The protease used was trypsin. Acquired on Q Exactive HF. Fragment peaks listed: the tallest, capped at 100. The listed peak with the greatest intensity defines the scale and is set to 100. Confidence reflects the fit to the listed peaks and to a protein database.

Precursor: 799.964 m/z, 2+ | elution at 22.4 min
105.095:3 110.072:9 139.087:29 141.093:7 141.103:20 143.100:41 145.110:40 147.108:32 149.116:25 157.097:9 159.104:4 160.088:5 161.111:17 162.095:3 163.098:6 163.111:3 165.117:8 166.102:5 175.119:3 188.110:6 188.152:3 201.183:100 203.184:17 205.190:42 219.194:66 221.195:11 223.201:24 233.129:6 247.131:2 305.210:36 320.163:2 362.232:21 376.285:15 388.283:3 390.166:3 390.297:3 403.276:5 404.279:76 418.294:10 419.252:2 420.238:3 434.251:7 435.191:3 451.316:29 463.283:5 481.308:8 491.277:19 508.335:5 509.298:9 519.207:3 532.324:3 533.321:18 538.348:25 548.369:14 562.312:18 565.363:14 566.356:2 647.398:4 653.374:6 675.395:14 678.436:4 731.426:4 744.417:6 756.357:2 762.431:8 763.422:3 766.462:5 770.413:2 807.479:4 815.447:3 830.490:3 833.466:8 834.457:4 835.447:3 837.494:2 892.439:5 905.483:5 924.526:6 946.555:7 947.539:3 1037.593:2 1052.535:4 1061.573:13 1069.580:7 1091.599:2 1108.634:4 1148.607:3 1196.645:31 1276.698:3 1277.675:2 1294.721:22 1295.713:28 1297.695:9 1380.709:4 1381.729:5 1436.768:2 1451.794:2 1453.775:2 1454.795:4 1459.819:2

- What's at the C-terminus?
  The residue is lysine (K).

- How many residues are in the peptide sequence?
  Residues: 10.

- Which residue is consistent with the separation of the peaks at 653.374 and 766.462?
  The two peaks differ by 113.088; this matches leucine or isoleucine (L/I), residue mass 113.084.

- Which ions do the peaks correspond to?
  tag ion (305.21), y1 (451.32), y2 (538.35), b1 (362.23), b2 (491.28), b3 (562.31), b4 (675.40), b8 (1061.57), b6 (833.47), b5 (762.43), b7 (946.56), y3 (653.37), b5-H2O (744.42), y6 (924.53), a2 (463.28), y4 (766.46), a4 (647.40), b9 (1148.61), b6-H2O (815.45), y5++ (419.25), y5 (837.49)

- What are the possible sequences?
  (+304.21)-GEALSALDSK(+304.21) (99%)

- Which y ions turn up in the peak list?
  y1, y2, y3, y4, y5 and y6.